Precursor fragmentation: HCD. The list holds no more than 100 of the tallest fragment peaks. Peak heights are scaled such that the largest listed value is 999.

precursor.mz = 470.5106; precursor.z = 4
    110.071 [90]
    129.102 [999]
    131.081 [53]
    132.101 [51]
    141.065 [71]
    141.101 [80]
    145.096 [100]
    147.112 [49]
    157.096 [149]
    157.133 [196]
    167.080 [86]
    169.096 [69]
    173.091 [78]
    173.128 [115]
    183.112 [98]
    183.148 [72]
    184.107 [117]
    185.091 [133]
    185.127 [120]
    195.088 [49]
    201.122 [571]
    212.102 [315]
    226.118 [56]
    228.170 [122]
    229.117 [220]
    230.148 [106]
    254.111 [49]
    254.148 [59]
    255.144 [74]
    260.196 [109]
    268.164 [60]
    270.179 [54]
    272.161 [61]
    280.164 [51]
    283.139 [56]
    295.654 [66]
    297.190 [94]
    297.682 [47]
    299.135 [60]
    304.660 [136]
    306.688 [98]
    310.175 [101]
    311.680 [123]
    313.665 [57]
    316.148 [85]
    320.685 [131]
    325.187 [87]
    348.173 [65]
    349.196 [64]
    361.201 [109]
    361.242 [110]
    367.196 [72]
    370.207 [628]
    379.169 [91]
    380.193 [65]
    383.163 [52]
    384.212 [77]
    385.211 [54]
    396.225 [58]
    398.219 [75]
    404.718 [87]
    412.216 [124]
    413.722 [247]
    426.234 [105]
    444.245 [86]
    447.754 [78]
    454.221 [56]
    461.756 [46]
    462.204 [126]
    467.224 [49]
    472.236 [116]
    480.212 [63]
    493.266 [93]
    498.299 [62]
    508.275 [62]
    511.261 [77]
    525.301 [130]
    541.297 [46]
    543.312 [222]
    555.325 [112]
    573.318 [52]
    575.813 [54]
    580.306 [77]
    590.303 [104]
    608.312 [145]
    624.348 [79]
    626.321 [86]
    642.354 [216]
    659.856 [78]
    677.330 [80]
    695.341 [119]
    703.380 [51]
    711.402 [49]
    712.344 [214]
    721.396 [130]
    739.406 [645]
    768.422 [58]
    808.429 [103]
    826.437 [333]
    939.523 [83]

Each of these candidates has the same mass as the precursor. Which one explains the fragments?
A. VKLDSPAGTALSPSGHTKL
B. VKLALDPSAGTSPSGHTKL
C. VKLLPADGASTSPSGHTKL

(A)
The counts of b and y ions that match are 17 for A, 11 for B and 11 for C.

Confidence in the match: 99%
Peak assignments: 132.101 y1 | 260.196 y2 | 361.242 y3 | 498.299 y4 | 555.325 y5 | 642.354 y6 | 739.406 y7 | 370.207 y7++ | 826.437 y8 | 413.722 y8++ | 939.523 y9 | 228.170 b2 | 543.312 b5 | 272.161 b5++ | 320.685 b6++ | 711.402 b7 | 768.422 b8 | 624.348 y6-H2O | 721.396 y7-H2O | 361.201 y7-H2O++ | 808.429 y8-H2O | 404.718 y8-H2O++ | 575.813 y12-H2O++ | 659.856 y14-H2O++ | 525.301 b5-H2O | 311.680 b6-H2O++ | 426.234 b9-H2O++ | 461.756 b10-H2O++ | 226.118 PAG internal | 316.148 LDS internal | 379.169 PSGH internal | 383.163 SGHT internal | 444.245 KLDS internal | 608.312 PSGHTK internal | 110.071 imm. H